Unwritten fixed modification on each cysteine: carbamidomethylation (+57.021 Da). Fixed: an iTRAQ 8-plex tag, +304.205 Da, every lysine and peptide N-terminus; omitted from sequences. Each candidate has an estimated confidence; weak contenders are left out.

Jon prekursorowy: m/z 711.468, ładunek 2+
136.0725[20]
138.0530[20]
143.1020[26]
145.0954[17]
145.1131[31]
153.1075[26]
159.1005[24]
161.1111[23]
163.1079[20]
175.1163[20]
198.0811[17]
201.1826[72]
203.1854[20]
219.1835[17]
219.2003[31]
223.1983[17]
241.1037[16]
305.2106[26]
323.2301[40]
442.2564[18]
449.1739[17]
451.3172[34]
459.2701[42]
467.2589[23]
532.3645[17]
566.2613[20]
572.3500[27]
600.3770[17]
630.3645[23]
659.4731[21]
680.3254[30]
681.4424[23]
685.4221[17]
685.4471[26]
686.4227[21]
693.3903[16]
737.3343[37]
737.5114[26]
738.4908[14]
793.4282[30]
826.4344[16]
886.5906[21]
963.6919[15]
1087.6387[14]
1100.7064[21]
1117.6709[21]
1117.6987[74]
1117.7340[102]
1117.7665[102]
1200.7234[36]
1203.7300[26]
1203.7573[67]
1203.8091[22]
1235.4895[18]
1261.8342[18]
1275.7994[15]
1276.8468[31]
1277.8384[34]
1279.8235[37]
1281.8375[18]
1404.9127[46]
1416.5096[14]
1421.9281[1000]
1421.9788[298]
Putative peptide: KIIVQGR
Conf.: 90%
Calculated mass: 1420.9339 Da
Intensity explained: 6%
Cleavages seen: 4 of 6
Residues the ladder does not order: V4-G6
Fragment annotation:
175.1163: y1
459.2701: y4
572.3500: y5
685.4471: y6
737.5114: b1
963.6919: b3
305.2106: whole tag

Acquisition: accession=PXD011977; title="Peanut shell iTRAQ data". The specimen is from Arachis hypogaea. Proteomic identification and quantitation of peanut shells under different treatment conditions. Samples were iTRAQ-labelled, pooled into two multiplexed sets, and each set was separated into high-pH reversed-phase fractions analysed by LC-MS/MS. The sample: run type: fraction series; material: shell; extract: high-pH reversed-phase peptide fraction; itraq channels: mixed treatment conditions. Proteolysis: trypsin. Acquired on TripleTOF 5600.